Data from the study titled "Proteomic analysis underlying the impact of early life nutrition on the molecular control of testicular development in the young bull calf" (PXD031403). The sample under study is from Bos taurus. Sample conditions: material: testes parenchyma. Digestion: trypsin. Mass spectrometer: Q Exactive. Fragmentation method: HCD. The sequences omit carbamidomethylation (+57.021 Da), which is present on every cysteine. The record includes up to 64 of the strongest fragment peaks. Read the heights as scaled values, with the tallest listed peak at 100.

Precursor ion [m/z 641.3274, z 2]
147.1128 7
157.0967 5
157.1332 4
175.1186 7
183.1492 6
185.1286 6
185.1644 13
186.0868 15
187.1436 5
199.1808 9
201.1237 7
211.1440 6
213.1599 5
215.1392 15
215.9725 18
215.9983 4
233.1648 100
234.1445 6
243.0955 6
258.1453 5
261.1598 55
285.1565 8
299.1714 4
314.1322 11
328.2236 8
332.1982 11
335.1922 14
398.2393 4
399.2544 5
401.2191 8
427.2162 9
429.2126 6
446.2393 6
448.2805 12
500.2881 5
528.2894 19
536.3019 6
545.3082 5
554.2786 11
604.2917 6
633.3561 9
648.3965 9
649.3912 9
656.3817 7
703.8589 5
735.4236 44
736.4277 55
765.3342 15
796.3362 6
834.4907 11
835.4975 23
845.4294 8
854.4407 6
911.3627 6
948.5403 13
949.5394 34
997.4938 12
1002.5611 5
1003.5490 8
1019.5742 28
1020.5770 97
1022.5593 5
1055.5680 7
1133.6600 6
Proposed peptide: GVQGFQEFLEK
How sure: 0.90
Modified residues: none | Chemical formula: C59H88N14O18 | Calculated monoisotopic mass: 1280.6401 Da | Precursor mass error: +0.1 ppm | Explained intensity: 7% | Cleavages seen: 4 of 10 | Measured neutral mass: 1280.640 Da
Peaks accounted for: 147.11 -> y1 | 157.10 -> b2 | 258.15 -> y2-H2O | 285.16 -> b3 | 536.30 -> y4 | 554.28 -> y9-H2O²⁺ | 604.29 -> y10-NH3²⁺ | 997.49 -> y8
Looks chimeric with: FLANVSTVLTSK, 2+, precursor 640.37. Ions: 234.14 -> y2 | 261.16 -> b2 | 332.20 -> b3 | 335.19 -> y3 | 446.24 -> b4 | 545.31 -> b5 | 735.42 -> y7 | 834.49 -> y8 | 1019.57 -> y10